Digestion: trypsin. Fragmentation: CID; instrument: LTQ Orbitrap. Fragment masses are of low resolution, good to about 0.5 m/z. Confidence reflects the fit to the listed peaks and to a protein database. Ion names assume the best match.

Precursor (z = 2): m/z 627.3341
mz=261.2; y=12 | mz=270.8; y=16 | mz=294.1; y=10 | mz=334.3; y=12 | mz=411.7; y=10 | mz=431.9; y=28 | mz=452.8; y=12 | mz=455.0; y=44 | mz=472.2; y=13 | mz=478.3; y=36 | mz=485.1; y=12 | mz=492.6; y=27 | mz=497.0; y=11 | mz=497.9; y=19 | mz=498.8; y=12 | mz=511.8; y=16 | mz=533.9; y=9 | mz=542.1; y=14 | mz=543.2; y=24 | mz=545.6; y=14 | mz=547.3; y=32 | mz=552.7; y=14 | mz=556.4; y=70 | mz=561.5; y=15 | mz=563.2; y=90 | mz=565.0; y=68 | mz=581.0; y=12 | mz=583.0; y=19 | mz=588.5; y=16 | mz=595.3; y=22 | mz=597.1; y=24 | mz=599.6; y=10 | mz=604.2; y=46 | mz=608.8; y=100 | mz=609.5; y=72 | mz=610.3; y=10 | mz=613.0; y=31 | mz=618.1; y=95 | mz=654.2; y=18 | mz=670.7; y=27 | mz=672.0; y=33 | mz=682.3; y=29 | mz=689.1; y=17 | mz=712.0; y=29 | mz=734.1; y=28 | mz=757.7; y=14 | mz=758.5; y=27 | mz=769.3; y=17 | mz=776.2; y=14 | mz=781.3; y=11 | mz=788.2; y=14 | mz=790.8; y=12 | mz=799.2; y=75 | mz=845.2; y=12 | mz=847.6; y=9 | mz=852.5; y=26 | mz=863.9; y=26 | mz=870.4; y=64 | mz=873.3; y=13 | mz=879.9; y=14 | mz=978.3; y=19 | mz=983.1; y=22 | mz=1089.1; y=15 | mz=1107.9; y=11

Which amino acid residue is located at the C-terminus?
Lysine (K)

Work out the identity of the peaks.
ion	m/z
precursor-H2O 2+	618.1
y7	799.2
y10 2+	556.4
y5	565.0
y8	870.4
b5	455.0
y4	478.3
y6	712.0
b7	689.1
b3	270.8
b8	776.2
b6	542.1
y2	294.1

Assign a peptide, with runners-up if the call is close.
AAQLASFSIAM(+15.99)K [very high]

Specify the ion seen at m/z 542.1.
Peak m/z 542.1 -> b6: the first 6 residues (AAQLAS), charge 1+.

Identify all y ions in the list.
y2, y4, y5, y6, y7, y8 and y10.

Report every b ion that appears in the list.
b3, b5, b6, b7 and b8.